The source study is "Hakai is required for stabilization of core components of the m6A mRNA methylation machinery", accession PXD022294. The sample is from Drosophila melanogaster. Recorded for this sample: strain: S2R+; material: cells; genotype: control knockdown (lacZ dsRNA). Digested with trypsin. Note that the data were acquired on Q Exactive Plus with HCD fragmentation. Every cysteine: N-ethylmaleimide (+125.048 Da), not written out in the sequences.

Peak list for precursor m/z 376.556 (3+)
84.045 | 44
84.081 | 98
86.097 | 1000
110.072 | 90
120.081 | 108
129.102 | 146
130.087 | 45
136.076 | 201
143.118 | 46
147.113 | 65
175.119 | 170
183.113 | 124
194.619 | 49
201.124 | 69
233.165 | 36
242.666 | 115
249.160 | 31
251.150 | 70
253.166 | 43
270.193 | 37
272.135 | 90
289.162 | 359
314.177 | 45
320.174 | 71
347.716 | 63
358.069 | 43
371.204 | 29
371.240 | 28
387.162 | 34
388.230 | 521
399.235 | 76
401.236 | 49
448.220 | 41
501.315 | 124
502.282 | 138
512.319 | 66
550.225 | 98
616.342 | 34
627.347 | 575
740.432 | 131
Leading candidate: LRELDIVNR (confident)
Backbone bonds with an ion: 7 of 8 | Protein match: Integrator complex assembly factor Brat1 (Brat1, Q9VDE8) | Position in protein: 95-103 | Observed mass: 1126.646 Da | Order not shown by the fragments: L1-R2
Fragment matches:
immonium E-H2O 84.045
immonium L/I 86.097
y1 175.119
y3++ 194.619
b2-NH3 253.166
b2 270.193
y2-NH3 272.135
y2 289.162
b5++ 314.177
y3-NH3 371.204
a3 371.240
y3 388.230
b3 399.235
y4 501.315
b4 512.319
y5 616.342
b5 627.347
b6 740.432